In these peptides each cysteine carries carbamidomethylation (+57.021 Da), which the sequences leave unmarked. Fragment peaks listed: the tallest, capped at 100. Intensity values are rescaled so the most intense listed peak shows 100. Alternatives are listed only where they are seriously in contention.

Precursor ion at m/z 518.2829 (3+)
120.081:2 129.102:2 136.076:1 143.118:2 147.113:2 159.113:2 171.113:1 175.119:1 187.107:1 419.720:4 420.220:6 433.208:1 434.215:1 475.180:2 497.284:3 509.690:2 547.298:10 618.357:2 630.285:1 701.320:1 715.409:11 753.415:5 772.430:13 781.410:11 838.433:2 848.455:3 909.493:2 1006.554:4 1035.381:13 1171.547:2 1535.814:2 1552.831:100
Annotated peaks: 175.119 [y1 +R], 420.220 [y4 +GST], 618.357 [y6 +VV], 715.409 [y7 +P], 772.430 [y8 +G], 909.493 [y9 +H], 434.215 [b3 +RYN], 547.298 [b4 +I], 781.410 [b6 +PH], 838.433 [b7 +G], 419.720 [b7++], 753.415 [a6], 1552.831 [p], 136.076 [imm. Y]
Shortlist:
* RYNIPHGPVVGSTR (0.99)
Mods: none
Theoretical neutral mass: 1551.8270 Da
Error: -0.1 ppm
Intensity explained: 79%
Backbone bonds with an ion: 8 of 13
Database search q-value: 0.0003
Protein match: Emerin (EMD, P50402)
Protein positions: 18-31
Observed mass: 1551.827 Da
Order not shown by the fragments: R1-N3, G11-T13

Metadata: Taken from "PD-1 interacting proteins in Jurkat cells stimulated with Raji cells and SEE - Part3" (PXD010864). The sample was taken from Homo sapiens. Affinity purification-mass spectrometry of Twin-Strep-tagged PD-1 expressed in Jurkat T cells to define the PD-1 interactome after contact with Raji B cells, with or without PD-L1 and the superantigen SEE. Cells were lysed before or 2 and 5 min after contact, with untagged PD-1 Jurkat cells as specificity controls, in three biological replicates. The runs here are peak lists from data-dependent runs used for spectral library building. The sample: strain: Jurkat T cells with Raji B cells; material: cell lysate; extract: Strep-Tactin affinity purification of PD-1 complexes. Protein cleavage by trypsin. These spectra were measured on Orbitrap Fusion Lumos. Multiply charged fragments may be listed at their singly charged m/z, since the data were charge-deconvoluted.